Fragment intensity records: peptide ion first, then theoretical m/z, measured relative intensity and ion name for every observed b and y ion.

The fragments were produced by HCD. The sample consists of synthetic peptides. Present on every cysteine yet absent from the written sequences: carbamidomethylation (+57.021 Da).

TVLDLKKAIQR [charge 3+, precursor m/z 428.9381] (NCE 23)
175.119 1 y(1)
201.123 14 b(2)
244.153 1 y(4) 2+
303.178 1 y(2)
308.200 1 y(5) 2+
314.207 1 b(3)
372.248 1 y(6) 2+
399.758 1 b(7) 2+
416.262 1 y(3)
428.790 10 y(7) 2+
435.276 1 b(8) 2+
486.303 8 y(8) 2+
487.299 3 y(4)
491.818 1 b(9) 2+
542.846 100 y(9) 2+
555.848 1 b(10) 2+
592.380 6 y(10) 2+
615.394 2 y(5)
743.489 1 y(6)
798.508 1 b(7)
856.573 1 y(7)

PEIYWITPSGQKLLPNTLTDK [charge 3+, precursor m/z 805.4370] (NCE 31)
147.113 14 y(1)
227.103 100 b(2)
262.140 7 y(2)
340.187 57 b(3)
363.187 10 y(3)
394.711 2 y(7) 2+
476.271 5 y(4)
503.250 18 b(4)
571.843 2 y(10) 2+
577.319 4 y(5)
689.329 13 b(5)
691.362 5 y(6)
707.899 3 y(13) 2+
756.425 41 y(14) 2+
788.415 47 y(7)
802.413 7 b(6)
806.949 32 y(15) 2+
863.491 17 y(16) 2+
901.499 12 y(8)
903.461 6 b(7)
956.531 23 y(17) 2+
1014.583 11 y(9)
1038.062 21 y(18) 2+
1087.546 4 b(9)
1094.604 9 y(19) 2+
1142.678 4 y(10)
1159.126 5 y(20) 2+
1511.843 14 y(14)
1513.805 4 b(13)
1612.891 4 y(15)

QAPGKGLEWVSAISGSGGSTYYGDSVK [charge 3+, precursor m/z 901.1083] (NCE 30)
147.113 27 y(1)
200.103 53 b(2)
246.181 6 y(2)
333.213 23 y(3)
448.240 8 y(4)
484.253 6 b(9) 2+
505.262 73 y(5)
577.304 6 b(11) 2+
612.822 5 b(12) 2+
668.325 64 y(6)
831.388 33 y(7)
932.436 37 y(8)
967.500 18 b(9)
1019.468 27 y(9)
1066.568 17 b(10)
1076.490 46 y(10)
1133.511 67 y(11)
1220.543 33 y(12)
1224.637 20 b(12)
1277.564 72 y(13)
1364.596 100 y(14)
1477.681 9 y(15)

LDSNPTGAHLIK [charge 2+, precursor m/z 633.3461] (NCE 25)
147.113 12 y(1)
229.118 25 b(2)
260.197 8 y(2)
316.150 9 b(3)
373.281 4 y(3)
418.753 29 y(8) 2+
430.193 18 b(4)
447.209 1 b(9) 2+
475.775 10 y(9) 2+
503.751 1 b(10) 2+
510.340 7 y(4)
519.291 37 y(10) 2+
527.246 1 b(5)
560.293 2 b(11) 2+
576.804 15 y(11) 2+
581.377 2 y(5)
628.294 1 b(6)
638.398 12 y(6)
739.446 10 y(7)
756.352 2 b(8)
836.499 100 y(8)
893.411 4 b(9)
950.542 9 y(9)
1006.495 7 b(10)
1037.574 14 y(10)
1119.579 11 b(11)
1152.601 5 y(11)

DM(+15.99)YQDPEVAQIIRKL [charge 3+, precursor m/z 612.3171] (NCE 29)
132.102 2 y(1)
260.197 4 y(2)
263.070 65 b(2)
321.737 2 y(5) 2+
385.766 3 y(6) 2+
416.298 9 y(3)
421.285 8 y(7) 2+
426.133 10 b(3)
470.819 7 y(8) 2+
529.382 18 y(4)
535.340 2 y(9) 2+
554.192 4 b(4)
583.866 88 y(10) 2+
641.380 42 y(11) 2+
642.466 18 y(5)
669.218 10 b(5)
705.409 36 y(12) 2+
770.525 20 y(6)
786.941 100 y(13) 2+
841.562 26 y(7)
895.314 9 b(7)
940.630 8 y(8)
994.382 2 b(8)
1069.673 1 y(9)
1166.726 11 y(10)
1281.753 5 y(11)

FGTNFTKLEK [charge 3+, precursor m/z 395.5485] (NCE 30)
147.113 100 y(1)
205.097 20 b(2)
276.155 28 y(2)
306.145 2 b(3)
309.695 3 y(5) 2+
383.229 10 y(6) 2+
389.239 46 y(3)
420.188 9 b(4)
440.250 33 y(7) 2+
455.245 3 b(8) 2+
490.774 20 y(8) 2+
517.334 31 y(4)
519.285 63 y(9) 2+
618.382 87 y(5)
765.451 70 y(6)
879.493 48 y(7)

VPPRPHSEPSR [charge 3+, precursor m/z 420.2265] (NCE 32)
175.119 5 y(1)
197.128 4 b(2)
262.151 1 y(2)
359.204 13 y(3)
405.199 3 y(7) 2+
483.249 3 y(8) 2+
488.246 2 y(4)
531.776 100 y(9) 2+
575.278 4 y(5)
580.302 37 y(10) 2+
809.390 13 y(7)

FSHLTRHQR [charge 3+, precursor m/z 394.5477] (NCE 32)
175.119 45 y(1)
220.622 7 y(3) 2+
235.108 5 b(2)
243.129 25 b(4) 2+
298.672 3 y(4) 2+
303.178 11 y(2)
349.196 30 y(5) 2+
405.738 100 y(6) 2+
440.233 24 b(7) 2+
440.236 24 y(3)
474.268 47 y(7) 2+
485.251 2 b(4)
517.784 86 y(8) 2+